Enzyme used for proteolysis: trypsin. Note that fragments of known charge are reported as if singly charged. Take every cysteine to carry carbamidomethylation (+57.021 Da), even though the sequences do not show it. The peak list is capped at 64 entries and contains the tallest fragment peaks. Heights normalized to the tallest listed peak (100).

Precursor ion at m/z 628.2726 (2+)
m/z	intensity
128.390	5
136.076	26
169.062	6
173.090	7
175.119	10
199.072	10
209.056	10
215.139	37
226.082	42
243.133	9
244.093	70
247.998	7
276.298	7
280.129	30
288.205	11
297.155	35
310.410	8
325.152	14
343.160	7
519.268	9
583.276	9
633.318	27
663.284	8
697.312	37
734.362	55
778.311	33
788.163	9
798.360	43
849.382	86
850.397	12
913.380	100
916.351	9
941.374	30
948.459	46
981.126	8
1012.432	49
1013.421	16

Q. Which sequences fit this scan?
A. ENVDTNNFM[Oxidation]R
Est. probability: 99%

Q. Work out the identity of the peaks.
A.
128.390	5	unassigned
136.076	26	unassigned
169.062	6	unassigned
173.090	7	unassigned
175.119	10	y1
199.072	10	unassigned
209.056	10	unassigned
215.139	37	unassigned
226.082	42	b2-H2O
243.133	9	unassigned
244.093	70	b2
247.998	7	unassigned
276.298	7	unassigned
280.129	30	unassigned
288.205	11	unassigned
297.155	35	unassigned
310.410	8	unassigned
325.152	14	b3-H2O
343.160	7	b3
519.268	9	y4-CH4SO
583.276	9	y4
633.318	27	unassigned
663.284	8	unassigned
697.312	37	y5
734.362	55	y6-CH4SO
778.311	33	unassigned
788.163	9	unassigned
798.360	43	y6
849.382	86	y7-CH4SO
850.397	12	unassigned
913.380	100	y7
916.351	9	unassigned
941.374	30	unassigned
948.459	46	y8-CH4SO
981.126	8	unassigned
1012.432	49	y8
1013.421	16	unassigned

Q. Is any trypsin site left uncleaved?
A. Zero.

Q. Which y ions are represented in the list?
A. y1, y4, y5, y6, y7 and y8.